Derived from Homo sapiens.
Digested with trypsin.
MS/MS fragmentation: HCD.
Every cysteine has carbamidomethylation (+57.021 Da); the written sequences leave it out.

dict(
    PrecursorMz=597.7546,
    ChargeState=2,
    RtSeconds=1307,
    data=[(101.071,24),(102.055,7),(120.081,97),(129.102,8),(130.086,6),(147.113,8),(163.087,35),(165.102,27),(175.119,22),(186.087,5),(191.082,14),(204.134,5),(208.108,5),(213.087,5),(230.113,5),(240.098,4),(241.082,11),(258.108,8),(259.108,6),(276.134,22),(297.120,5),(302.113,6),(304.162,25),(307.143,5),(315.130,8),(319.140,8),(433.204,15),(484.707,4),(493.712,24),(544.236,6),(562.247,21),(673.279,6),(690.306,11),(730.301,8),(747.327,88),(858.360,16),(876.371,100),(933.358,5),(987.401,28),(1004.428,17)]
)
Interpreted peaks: y7 (876.371), F immonium (120.081), y6 (747.327), a1 (163.087), y8-NH3 (987.401), y2 (304.162), Q immonium (101.071), y8-H2O 2+ (493.712), y1 (175.119), y4 (562.247), y8 (1004.428), y7-H2O (858.360), y3 (433.204), b1 (191.082), y5 (690.306), internal QE (258.108), internal QEG (315.130), b2 (319.140), y6-NH3 (730.301), E immonium (102.055), b2-NH3 (302.113), y5-NH3 (673.279), y4-H2O (544.236), internal QEG-H2O (297.120), internal GQ (186.087), internal QE-CO (230.113), internal QE-H2O (240.098)
Assignment: [Carbamyl]-FQEGQEEER 0.99
Modified residues: carbamylation on the N-terminus | Monoisotopic mass: 1193.4949 Da | Mass error: -0.2 ppm | Matched intensity: 84% | Protein: Coagulation factor XIII A chain (F13A1, P00488) | Observed mass: 1193.495 Da